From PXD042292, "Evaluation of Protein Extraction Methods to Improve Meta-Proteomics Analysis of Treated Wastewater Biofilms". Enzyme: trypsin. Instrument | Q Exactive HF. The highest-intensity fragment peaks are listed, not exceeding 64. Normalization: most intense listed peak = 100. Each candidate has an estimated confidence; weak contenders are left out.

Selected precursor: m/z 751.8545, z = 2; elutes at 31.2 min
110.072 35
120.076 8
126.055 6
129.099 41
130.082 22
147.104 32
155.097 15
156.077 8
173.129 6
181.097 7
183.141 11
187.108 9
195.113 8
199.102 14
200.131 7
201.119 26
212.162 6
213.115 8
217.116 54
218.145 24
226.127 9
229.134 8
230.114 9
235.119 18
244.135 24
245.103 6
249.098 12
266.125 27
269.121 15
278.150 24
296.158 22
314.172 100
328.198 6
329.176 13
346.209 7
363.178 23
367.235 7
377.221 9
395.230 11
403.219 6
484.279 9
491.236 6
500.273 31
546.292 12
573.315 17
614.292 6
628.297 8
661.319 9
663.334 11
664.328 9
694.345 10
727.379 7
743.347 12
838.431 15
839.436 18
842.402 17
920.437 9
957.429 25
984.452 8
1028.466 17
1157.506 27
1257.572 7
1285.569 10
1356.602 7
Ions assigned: 1157.506 [b10], 957.429 [b8], 842.402 [b7], 1028.466 [b9], 546.292 [y5], 743.347 [prec-NH3++], 1285.569 [b11], 694.345 [y12++], 661.319 [y6], 1356.602 [b12], 727.379 [b6], 346.209 [y3], 1257.572 [y11-NH3], 614.292 [b5], 328.198 [y3-H2O]
Likeliest peptide: DINRDIDDAEQAK
Est. probability: 99%
Mods: none; Calculated mass: 1501.7009 Da; Error: -4.3 ppm; Share of listed intensity explained: 18%; Bonds covered: 9 of 12; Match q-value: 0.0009; Protein: ATP synthase subunit b (atpF, Q99SF1); Residues: 53-65; Taxon: Staphylococcus aureus; Measured neutral mass: 1501.694 Da; Order not fixed by the main ion series: I2-D5